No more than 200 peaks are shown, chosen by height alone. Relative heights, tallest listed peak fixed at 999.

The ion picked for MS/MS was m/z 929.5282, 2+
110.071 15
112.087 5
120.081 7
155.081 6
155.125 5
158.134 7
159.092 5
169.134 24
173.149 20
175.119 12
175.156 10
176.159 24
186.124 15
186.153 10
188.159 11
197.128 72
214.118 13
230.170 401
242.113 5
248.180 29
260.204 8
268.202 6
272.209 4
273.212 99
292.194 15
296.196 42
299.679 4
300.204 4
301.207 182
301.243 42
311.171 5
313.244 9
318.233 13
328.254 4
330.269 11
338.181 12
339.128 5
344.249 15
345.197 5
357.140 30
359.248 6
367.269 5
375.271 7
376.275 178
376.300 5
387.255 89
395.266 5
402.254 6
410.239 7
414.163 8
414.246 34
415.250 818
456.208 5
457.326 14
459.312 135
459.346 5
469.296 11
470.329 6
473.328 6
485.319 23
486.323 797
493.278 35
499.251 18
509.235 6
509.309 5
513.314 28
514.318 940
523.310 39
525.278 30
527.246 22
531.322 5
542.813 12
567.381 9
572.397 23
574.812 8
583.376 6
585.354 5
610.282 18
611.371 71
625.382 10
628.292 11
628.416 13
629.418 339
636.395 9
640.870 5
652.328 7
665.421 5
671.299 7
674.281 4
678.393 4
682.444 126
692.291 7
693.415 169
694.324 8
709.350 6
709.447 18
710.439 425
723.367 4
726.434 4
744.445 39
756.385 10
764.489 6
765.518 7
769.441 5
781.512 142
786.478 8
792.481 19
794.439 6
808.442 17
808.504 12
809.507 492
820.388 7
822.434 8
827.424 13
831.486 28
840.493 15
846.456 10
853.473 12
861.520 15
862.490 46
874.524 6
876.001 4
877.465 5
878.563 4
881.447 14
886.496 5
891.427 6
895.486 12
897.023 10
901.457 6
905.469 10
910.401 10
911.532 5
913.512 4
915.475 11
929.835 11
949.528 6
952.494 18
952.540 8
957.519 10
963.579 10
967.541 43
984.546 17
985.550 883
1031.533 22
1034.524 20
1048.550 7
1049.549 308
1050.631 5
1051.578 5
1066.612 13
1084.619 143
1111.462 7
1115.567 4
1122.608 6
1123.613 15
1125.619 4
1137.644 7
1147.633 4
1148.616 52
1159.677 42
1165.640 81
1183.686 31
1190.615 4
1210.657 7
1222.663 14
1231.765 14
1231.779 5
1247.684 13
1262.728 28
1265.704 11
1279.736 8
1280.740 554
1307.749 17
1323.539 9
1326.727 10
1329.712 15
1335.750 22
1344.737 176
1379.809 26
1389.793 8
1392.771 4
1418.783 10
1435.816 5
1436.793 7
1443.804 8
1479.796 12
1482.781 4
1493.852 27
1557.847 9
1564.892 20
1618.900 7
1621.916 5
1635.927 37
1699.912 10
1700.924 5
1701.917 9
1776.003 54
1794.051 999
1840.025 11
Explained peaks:
* 376.275 = y1
* 523.310 = y2
* 636.395 = y3
* 693.415 = y4
* 808.442 = y5
* 952.494 = y7
* 1049.549 = y8
* 525.278 = y8^2
* 1148.616 = y9
* 574.812 = y9^2
* 1247.684 = y10
* 1344.737 = y11
* 1443.804 = y12
* 1557.847 = y13
* 301.207 = b1
* 415.250 = b2
* 514.318 = b3
* 611.371 = b4
* 710.439 = b5
* 809.507 = b6
* 963.579 = b8
* 1165.640 = b10
* 1222.663 = b11
* 1335.750 = b12
* 1482.781 = b13
* 359.248 = y1-NH3
* 459.312 = y2-CH4SO
* 572.397 = y3-CH4SO
* 629.418 = y4-CH4SO
* 744.445 = y5-CH4SO
* 877.465 = y6-H2O
* 985.550 = y8-CH4SO
* 1031.533 = y8-H2O
* 493.278 = y8-CH4SO^2
* 1084.619 = y9-CH4SO
* 542.813 = y9-CH4SO^2
* 1183.686 = y10-CH4SO
* 1280.740 = y11-CH4SO
* 1326.727 = y11-H2O
* 1379.809 = y12-CH4SO
* 1493.852 = y13-CH4SO
* 792.481 = b6-NH3
* 1147.633 = b10-H2O
* 1418.783 = b13-CH4SO
* 273.212 = a1
* 387.255 = a2
* 486.323 = a3
* 583.376 = a4
* 682.444 = a5
* 781.512 = a6
* 1137.644 = a10
* 1307.749 = a12
* 155.081 = int PG
* 169.134 = int VP-CO
* 186.124 = int NV-CO
* 197.128 = int VP
* 214.118 = int NV
* 242.113 = int PGS
* 296.196 = int VPV
* 311.171 = int NVP
* 357.140 = int PGSD
* 395.266 = int VPVV
* 410.239 = int NVPV
* 414.163 = int PGSDG
* 527.246 = int PGSDGL
* 230.170 = cleaved tag
Leading candidate: [TMT6plex]-ANVPVVPGSDGLM[Oxidation]K[TMT6plex] - 99%
Error: -0.9 ppm; Intensity explained: 77%; Bond coverage: 13 of 13; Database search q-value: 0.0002; Neutral mass: 1857.042 Da

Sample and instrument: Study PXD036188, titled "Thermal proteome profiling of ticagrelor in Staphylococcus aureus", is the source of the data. The sample was taken from Staphylococcus aureus. Recorded for this sample: tmt mix: ticagrelor doses and temperatures (2D thermal proteome profiling). Proteins were digested with trypsin. Instrument = Q Exactive.